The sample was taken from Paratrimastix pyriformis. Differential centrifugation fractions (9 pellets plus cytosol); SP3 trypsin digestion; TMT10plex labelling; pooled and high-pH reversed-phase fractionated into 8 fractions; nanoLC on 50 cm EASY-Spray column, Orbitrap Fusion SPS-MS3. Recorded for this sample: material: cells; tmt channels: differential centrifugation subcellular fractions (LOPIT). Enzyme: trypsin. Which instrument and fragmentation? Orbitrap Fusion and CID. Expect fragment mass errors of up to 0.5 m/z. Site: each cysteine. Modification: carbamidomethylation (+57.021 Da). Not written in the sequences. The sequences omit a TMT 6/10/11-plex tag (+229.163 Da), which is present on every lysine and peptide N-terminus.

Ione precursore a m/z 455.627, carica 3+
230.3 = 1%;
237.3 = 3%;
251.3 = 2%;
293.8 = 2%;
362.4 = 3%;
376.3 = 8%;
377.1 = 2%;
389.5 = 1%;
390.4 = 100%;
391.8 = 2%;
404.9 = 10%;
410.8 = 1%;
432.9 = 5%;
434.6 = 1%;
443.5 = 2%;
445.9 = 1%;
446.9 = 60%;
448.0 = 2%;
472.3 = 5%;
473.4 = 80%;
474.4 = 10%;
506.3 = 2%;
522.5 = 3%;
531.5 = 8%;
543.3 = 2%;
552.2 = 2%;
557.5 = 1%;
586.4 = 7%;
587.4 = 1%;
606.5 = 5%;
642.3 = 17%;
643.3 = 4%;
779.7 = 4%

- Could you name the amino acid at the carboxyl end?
  It is lysine (K).

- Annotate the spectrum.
  362.4 y4^2 | 376.3 y1 | 377.1 y1 isotope | 390.4 b5^2 | 446.9 b6^2 | 472.3 b2 | 473.4 y2 | 474.4 y2 isotope | 543.3 b3 | 586.4 y3 | 587.4 y3 isotope | 642.3 b4 | 643.3 b4 isotope

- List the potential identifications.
  EIAVHLPK
Estimated confidence: 99%

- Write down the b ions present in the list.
  b2, b3, b4, b5 and b6.

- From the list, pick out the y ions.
  y1, y2, y3 and y4.

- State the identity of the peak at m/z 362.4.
  Peak at m/z 362.4, assigned y4^2: the last 4 residues (HLPK), charge 2+.